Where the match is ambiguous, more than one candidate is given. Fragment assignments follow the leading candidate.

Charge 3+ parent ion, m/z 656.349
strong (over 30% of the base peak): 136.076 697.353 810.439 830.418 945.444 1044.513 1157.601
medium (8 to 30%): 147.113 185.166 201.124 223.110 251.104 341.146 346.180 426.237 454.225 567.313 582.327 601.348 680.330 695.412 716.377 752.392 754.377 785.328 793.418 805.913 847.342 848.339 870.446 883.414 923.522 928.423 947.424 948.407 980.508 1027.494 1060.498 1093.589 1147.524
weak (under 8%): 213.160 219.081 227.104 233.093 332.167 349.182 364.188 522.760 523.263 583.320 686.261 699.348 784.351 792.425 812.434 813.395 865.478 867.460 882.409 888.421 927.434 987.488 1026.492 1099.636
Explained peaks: 147.113 y1, 601.348 y4, 716.377 y5, 830.418 y6, 945.444 y7, 1044.513 y8, 522.760 y8++, 1157.601 y9, 805.913 y13++, 697.353 b6, 349.182 b6++, 810.439 b7, 923.522 b8, 699.348 y5-NH3, 813.395 y6-NH3, 927.434 y7-H2O, 928.423 y7-NH3, 1027.494 y8-NH3, 680.330 b6-NH3, 792.425 b7-H2O, 793.418 b7-NH3, 201.124 a2, 185.166 internal-LV-CO, 213.160 internal-LV, 227.104 internal-PE, 341.146 internal-PEN, 567.313 internal-PENIL, 523.263 y8++ isotope
Likeliest peptide: DLKPENILVDNDFH[Carbamidomethyl]IK
Certainty: 70%
Observed mass: 1966.025 Da

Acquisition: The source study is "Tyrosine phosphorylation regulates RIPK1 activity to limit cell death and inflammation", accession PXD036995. The specimen is from Homo sapiens. Sample conditions: strain: HEK293T; material: cells; genotype: overexpression of Flag-tagged human RIPK1; treatment: anti-Flag pull-down of Flag-RIPK1; extract: anti-Flag immunoprecipitate, in-gel tryptic digest. Proteins were digested with trypsin. Acquisition: HCD on Orbitrap Fusion.